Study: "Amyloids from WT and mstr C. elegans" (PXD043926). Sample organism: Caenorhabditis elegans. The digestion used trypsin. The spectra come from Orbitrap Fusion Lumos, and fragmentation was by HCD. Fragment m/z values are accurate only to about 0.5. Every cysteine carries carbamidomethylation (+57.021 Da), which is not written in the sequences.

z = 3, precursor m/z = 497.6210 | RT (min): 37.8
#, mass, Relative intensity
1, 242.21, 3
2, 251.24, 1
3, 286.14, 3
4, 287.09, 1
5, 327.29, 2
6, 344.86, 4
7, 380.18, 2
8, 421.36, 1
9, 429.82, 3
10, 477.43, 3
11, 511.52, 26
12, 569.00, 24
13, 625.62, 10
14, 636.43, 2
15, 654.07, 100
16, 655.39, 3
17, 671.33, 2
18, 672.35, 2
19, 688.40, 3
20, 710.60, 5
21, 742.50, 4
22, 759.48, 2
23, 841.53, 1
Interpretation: ALGLDYVAPFLRR, near certain
Modifications: none
Explained intensity: 90%
Protein match: Uncharacterized protein (B0379.1, Q9XU45)
Species: Caenorhabditis elegans
Observed mass: 1489.841 Da
Order taken from the database: P9-R13
Ions assigned: 242.21 (b(3)), 344.86 (y(5)^2), 380.18 (y(6)^2), 429.82 (y(7)^2), 511.52 (y(8)^2), 569.00 (y(9)^2), 625.62 (y(10)^2), 654.07 (y(11)^2), 688.40 (y(5)), 710.60 (y(12)^2), 742.50 (y(6)-NH3), 759.48 (y(6))